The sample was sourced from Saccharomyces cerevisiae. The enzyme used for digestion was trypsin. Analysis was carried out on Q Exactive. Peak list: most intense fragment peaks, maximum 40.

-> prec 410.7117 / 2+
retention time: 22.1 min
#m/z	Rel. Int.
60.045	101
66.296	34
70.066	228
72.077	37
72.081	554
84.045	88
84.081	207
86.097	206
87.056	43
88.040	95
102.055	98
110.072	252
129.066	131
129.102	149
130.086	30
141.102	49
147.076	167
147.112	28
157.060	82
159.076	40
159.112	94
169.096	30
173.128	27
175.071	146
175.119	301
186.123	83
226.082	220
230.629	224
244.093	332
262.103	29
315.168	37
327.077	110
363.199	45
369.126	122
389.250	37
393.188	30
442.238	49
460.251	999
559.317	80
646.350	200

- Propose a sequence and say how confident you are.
  SSSVPTSR
Confidence: firm, 99%

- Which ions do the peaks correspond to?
  460.25 [y4]; 72.08 [imm V]; 244.09 [b3-H2O]; 175.12 [y1]; 70.07 [imm P]; 230.63 [y4^2]; 646.35 [y6]; 147.08 [a2]; 175.07 [b2]; 60.05 [a1]; 157.06 [b2-H2O]; 559.32 [y5]; 442.24 [y4-H2O]; 363.20 [y3]; 315.17 [y6-NH3^2]; 262.10 [b3]